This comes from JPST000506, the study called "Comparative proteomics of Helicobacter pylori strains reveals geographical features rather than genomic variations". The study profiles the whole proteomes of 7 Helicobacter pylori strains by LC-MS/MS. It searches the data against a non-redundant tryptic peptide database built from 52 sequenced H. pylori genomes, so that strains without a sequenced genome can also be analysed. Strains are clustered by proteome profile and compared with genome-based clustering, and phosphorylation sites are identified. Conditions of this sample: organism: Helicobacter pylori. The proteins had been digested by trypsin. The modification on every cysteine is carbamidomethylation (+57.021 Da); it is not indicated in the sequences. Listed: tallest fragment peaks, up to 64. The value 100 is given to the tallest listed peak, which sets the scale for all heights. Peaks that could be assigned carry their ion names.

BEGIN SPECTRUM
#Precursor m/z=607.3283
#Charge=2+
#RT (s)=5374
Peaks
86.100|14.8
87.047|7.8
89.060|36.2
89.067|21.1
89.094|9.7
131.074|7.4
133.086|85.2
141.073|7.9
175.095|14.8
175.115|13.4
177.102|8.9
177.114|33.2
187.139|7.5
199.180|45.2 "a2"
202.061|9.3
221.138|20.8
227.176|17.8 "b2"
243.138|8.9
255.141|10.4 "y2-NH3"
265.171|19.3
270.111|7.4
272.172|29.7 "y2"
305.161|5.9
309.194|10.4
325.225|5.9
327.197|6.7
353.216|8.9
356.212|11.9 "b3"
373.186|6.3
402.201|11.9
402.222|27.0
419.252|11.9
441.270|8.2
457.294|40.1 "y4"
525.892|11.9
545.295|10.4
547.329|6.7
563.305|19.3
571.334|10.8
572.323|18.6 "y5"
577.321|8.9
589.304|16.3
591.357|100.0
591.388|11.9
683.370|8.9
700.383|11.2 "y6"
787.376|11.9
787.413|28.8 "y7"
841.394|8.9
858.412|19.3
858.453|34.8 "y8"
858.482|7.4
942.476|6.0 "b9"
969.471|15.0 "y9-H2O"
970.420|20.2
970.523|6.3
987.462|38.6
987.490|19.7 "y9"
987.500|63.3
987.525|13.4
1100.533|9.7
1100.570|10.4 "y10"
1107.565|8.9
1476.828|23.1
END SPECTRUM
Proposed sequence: LLEASQDGKPR
Conf.: 99%
Lower-ranked matches: none in contention
Modifications: none
Molecular formula: C51H88N16O18
Mass error: -3.5 ppm
Cleavages seen: 8 of 10
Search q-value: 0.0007